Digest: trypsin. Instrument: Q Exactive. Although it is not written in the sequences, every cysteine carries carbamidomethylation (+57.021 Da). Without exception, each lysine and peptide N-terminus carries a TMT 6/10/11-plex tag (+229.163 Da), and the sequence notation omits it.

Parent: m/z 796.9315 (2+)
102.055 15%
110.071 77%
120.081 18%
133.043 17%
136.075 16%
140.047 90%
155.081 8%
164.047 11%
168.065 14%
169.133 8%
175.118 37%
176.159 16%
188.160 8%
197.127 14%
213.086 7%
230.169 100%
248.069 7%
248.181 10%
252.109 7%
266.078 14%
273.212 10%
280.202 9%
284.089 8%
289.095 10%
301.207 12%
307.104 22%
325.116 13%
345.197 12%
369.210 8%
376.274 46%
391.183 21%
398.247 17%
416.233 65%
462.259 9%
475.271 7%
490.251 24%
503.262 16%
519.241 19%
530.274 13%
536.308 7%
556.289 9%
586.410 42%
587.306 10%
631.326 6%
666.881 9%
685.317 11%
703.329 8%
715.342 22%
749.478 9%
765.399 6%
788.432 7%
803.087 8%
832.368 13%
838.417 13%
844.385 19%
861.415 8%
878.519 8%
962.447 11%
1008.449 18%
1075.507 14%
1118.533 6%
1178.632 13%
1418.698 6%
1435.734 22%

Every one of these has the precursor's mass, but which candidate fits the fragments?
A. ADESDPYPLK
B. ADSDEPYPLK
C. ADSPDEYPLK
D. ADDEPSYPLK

C (ADSPDEYPLK). Ion matches (b and y): 6 for A, 7 for B, 9 for C and 6 for D.

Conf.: very strong
Interpreted peaks:
102.06	imm. E
136.08	imm. Y
230.17	intact tag
273.21	a1
301.21	b1
376.27	y1
416.23	b2
475.27	a3
503.26	b3
586.41	y3
715.34	b5
749.48	y4
844.39	b6
878.52	y5